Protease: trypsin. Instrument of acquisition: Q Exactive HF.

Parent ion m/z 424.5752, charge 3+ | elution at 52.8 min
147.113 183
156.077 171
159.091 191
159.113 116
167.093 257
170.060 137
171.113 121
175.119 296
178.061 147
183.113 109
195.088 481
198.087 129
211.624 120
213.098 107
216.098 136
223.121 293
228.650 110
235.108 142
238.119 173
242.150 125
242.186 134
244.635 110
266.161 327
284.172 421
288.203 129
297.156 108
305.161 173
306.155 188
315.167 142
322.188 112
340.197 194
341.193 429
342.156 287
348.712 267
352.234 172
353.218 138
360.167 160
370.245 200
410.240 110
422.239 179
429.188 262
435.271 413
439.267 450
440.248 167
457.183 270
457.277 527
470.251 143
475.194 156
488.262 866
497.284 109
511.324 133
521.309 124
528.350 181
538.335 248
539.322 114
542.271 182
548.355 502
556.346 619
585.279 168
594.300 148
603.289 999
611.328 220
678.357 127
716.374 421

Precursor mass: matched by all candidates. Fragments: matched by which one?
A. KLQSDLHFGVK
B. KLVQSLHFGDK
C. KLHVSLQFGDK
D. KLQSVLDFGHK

Candidate D, KLQSVLDFGHK. Match counts for b and y ions: 4 for A, 5 for B, 2 for C and 11 for D.

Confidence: 0.99
What each peak is:
- y1, 147.11
- internal GH-CO, 167.09
- internal GH, 195.09
- internal QS-H2O, 198.09
- internal QS, 216.10
- internal LQ, 242.15
- b2, 242.19
- y4 2+, 244.64
- y2-H2O, 266.16
- y2, 284.17
- internal QSV-H2O, 297.16
- internal QSV, 315.17
- y3, 341.19
- internal FGH, 342.16
- b3-H2O, 352.23
- b3-NH3, 353.22
- b3, 370.25
- b4-H2O, 439.27
- b4-NH3, 440.25
- internal DFGH, 457.18
- b4, 457.28
- y4-H2O, 470.25
- y4, 488.26
- a5, 528.35
- b5-H2O, 538.34
- b5-NH3, 539.32
- b5, 556.35
- y5-H2O, 585.28
- y5, 603.29
- y6, 716.37